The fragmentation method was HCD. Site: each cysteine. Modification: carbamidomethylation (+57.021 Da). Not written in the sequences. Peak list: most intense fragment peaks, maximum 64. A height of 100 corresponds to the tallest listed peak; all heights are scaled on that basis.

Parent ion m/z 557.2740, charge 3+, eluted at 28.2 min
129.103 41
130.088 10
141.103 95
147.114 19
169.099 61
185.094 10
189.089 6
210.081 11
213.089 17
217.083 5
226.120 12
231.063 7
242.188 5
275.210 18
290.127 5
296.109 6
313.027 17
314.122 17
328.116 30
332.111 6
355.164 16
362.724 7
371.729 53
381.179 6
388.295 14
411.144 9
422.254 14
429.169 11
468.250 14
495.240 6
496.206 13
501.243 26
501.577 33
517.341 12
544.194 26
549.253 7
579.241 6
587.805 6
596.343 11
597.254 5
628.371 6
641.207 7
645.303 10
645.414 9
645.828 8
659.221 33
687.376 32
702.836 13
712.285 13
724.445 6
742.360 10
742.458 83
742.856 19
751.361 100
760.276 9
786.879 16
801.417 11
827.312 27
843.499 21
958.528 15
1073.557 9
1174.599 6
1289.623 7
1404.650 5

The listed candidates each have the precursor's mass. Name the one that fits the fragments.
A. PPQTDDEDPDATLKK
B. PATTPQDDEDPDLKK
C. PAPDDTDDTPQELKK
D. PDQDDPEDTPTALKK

C, that is, PAPDDTDDTPQELKK. Matched fragment ions of the b and y series: 4 for A, 7 for B, 23 for C and 5 for D.

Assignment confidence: almost certain, 99%
Peak assignments: 751.361 is y13++, 141.103 is a2, 742.458 is y6, 169.099 is b2, 371.729 is y6++, 129.103 is y1-H2O, 659.221 is internal-PDDTDD, 501.577 is y13+++ M+1, 328.116 is internal-PDD, 827.312 is b8, 501.243 is y13+++, 544.194 is internal-PDDTD, 843.499 is y7, 147.114 is y1, 275.210 is y2, 213.089 is internal-PD, 355.164 is internal-PQE, 786.879 is y14++, 958.528 is y8, 388.295 is y3, 468.250 is internal-PQEL, 422.254 is y7++, 496.206 is b5, 702.836 is y12++, 712.285 is b7, 517.341 is y4, 226.120 is internal-PQ, 596.343 is internal-PQELK, 742.360 is y13-H2O++, 185.094 is internal-PD-CO, 130.088 is y1-NH3, 1073.557 is y9, 1289.623 is y11, 362.724 is y6-H2O++, 231.063 is internal-DD, 1174.599 is y10, 587.805 is y10++, 381.179 is b4, 579.241 is b6-H2O, 189.089 is internal-DT-CO, 332.111 is internal-DDT, 628.371 is y5-NH3, 724.445 is y6-H2O, 217.083 is internal-DT, 242.188 is internal-LK, 597.254 is b6, 1404.650 is y12